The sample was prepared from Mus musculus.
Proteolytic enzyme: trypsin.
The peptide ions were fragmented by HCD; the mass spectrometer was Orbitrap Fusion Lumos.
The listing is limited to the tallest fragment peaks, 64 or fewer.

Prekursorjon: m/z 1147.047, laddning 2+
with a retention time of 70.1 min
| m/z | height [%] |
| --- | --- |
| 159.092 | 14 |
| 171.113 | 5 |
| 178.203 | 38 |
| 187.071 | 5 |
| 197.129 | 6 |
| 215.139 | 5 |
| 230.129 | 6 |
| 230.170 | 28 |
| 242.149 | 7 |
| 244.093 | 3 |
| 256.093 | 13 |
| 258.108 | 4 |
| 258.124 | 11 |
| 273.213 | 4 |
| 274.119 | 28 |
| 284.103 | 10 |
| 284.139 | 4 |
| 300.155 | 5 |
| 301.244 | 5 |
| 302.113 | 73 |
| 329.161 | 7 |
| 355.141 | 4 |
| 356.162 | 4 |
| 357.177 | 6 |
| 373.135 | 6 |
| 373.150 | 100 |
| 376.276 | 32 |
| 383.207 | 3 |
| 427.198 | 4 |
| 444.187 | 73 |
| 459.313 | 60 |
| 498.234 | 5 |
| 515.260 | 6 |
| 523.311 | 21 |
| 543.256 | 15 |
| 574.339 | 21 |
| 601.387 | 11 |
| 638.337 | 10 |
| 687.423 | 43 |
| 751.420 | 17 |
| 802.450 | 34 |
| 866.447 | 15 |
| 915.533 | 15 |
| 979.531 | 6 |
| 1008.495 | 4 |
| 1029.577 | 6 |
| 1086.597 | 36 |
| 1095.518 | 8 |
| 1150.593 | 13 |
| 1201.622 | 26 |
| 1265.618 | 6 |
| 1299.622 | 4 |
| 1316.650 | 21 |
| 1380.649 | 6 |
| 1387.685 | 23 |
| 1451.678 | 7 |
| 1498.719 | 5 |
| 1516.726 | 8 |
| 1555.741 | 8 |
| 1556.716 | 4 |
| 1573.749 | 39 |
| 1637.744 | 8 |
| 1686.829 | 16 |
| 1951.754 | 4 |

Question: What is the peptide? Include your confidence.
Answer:
1. DWAAVLGEADDGNLDLDM[Oxidation]K[TMT6plex], 99%

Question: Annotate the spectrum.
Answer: 159.092 -> immonium W, 171.113 -> internal-AV, 187.071 -> internal-GE, 230.129 -> internal-WA-CO, 230.170 -> tag ion, 242.149 -> internal-AAV, 258.108 -> internal-GEA, 258.124 -> internal-WA, 274.119 -> a2+, 284.103 -> b2-H2O+, 300.155 -> internal-LGE, 302.113 -> b2+, 329.161 -> internal-WAA, 355.141 -> b3-H2O+, 373.135 -> internal-GEAD, 373.150 -> b3+, 376.276 -> y1+, 444.187 -> b4+, 459.313 -> y2-CH4SO+, 515.260 -> a5+, 523.311 -> y2+, 543.256 -> b5+, 574.339 -> y3-CH4SO+, 638.337 -> y3+, 687.423 -> y4-CH4SO+, 751.420 -> y4+, 802.450 -> y5-CH4SO+, 866.447 -> y5+, 915.533 -> y6-CH4SO+, 979.531 -> y6+, 1029.577 -> y7-CH4SO+, 1086.597 -> y8-CH4SO+, 1150.593 -> y8+, 1201.622 -> y9-CH4SO+, 1265.618 -> y9+, 1316.650 -> y10-CH4SO+, 1380.649 -> y10+, 1387.685 -> y11-CH4SO+, 1451.678 -> y11+, 1516.726 -> y12-CH4SO+, 1573.749 -> y13-CH4SO+, 1637.744 -> y13+, 1686.829 -> y14-CH4SO+